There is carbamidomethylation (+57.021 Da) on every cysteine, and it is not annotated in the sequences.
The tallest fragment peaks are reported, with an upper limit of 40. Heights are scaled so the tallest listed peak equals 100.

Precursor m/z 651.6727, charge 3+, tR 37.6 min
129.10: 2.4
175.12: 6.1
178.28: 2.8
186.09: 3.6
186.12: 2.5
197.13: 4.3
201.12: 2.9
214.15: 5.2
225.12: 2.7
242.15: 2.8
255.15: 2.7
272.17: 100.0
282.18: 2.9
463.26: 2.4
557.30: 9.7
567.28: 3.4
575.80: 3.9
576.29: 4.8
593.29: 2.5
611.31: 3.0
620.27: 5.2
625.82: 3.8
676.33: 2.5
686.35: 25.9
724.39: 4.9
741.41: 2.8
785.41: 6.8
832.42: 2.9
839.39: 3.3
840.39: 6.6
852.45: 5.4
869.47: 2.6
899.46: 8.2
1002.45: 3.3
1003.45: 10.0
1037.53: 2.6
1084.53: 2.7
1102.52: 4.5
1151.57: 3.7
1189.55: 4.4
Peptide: QLEKELQGQNVEAVDPR - 99%
Elemental formula: C82H137N25O30; Precursor mass error: -0.0 ppm; Backbone bonds with an ion: 9 of 16; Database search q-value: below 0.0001; Taxon: Homo sapiens
Marked peaks:
- 175.12: y1
- 186.09: int. QG
- 214.15: a2
- 225.12: b2-17
- 242.15: b2
- 255.15: y2-17
- 272.17: y2
- 557.30: y5
- 575.80: b10-18(2+)
- 576.29: b10-17(2+)
- 611.31: b5-17
- 625.82: b11-17(2+)
- 686.35: y6
- 724.39: b6-17
- 741.41: b6
- 785.41: y7
- 832.42: b15-18(2+)
- 852.45: b7-17
- 869.47: b7
- 899.46: y8
- 1037.53: b9-17
- 1084.53: y10
- 1151.57: b10-17

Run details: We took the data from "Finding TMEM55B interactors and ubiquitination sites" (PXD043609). The origin of the sample is Homo sapiens. Protease for the digest: trypsin. The fragmentation method was HCD, and the measurements were made on Orbitrap Fusion Lumos.